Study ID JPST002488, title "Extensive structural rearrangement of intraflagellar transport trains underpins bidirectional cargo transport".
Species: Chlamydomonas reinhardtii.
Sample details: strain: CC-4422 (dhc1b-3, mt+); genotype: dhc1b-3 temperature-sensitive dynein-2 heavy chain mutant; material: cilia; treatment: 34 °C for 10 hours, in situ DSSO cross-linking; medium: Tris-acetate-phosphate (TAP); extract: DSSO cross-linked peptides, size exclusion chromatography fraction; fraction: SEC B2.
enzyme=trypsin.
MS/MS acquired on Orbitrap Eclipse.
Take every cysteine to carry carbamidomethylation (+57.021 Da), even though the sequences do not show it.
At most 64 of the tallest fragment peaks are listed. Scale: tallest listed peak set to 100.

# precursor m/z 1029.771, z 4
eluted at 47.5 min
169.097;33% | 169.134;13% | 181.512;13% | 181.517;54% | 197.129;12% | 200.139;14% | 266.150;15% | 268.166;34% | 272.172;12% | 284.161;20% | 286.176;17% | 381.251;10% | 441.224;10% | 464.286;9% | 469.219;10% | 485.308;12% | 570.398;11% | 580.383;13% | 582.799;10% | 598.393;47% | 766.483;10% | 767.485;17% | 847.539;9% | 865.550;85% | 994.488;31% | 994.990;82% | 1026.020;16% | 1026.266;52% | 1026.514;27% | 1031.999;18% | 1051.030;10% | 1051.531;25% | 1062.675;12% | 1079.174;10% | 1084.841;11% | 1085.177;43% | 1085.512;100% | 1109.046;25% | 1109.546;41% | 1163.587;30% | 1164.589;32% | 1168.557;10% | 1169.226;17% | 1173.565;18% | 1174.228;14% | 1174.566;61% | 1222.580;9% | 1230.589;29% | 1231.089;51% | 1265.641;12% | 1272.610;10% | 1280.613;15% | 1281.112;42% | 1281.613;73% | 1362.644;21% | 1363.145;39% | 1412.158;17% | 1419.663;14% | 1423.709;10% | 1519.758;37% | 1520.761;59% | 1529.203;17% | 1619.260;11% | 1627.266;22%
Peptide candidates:
1) AKSVVLPAVPVSMNYTNEDIPFSHPSATPLTSCYGLPR, probability 0.90
Mods: only the fixed ones | Monoisotopic mass: 4115.0496 Da | Intensity explained: 41% | Backbone bonds with an ion: 11 of 37 | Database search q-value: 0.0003 | Taxon: Chlamydomonas reinhardtii
Ion assignments:
169.097;33% = ? | 169.134;13% = ? | 181.512;13% = ? | 181.517;54% = ? | 197.129;12% = ? | 200.139;14% = b2+ | 266.150;15% = internal PVS-H2O | 268.166;34% = internal PAV | 272.172;12% = y2+ | 284.161;20% = internal PVS | 286.176;17% = internal SVV | 381.251;10% = internal VLPA | 441.224;10% = ? | 464.286;9% = internal PAVPV | 469.219;10% = internal PFSH | 485.308;12% = b5+ | 570.398;11% = a6+ | 580.383;13% = b6-H2O+ | 582.799;10% = ? | 598.393;47% = b6+ | 766.483;10% = b8+ | 767.485;17% = ? | 847.539;9% = b9-H2O+ | 865.550;85% = b9+ | 994.488;31% = y18++ | 994.990;82% = ? | 1026.020;16% = ? | 1026.266;52% = ? | 1026.514;27% = ? | 1031.999;18% = ? | 1051.030;10% = y19++ | 1051.531;25% = ? | 1062.675;12% = ? | 1079.174;10% = ? | 1084.841;11% = ? | 1085.177;43% = ? | 1085.512;100% = ? | 1109.046;25% = ? | 1109.546;41% = ? | 1163.587;30% = y10+ | 1164.589;32% = y10+ isotope | 1168.557;10% = ? | 1169.226;17% = ? | 1173.565;18% = y32+++ | 1174.228;14% = ? | 1174.566;61% = ? | 1222.580;9% = ? | 1230.589;29% = ? | 1231.089;51% = ? | 1265.641;12% = ? | 1272.610;10% = ? | 1280.613;15% = y23++ | 1281.112;42% = y23++ isotope | 1281.613;73% = y23++ 2nd isotope | 1362.644;21% = ? | 1363.145;39% = ? | 1412.158;17% = ? | 1419.663;14% = ? | 1423.709;10% = ? | 1519.758;37% = y14+ | 1520.761;59% = y14+ isotope | 1529.203;17% = ? | 1619.260;11% = ? | 1627.266;22% = ?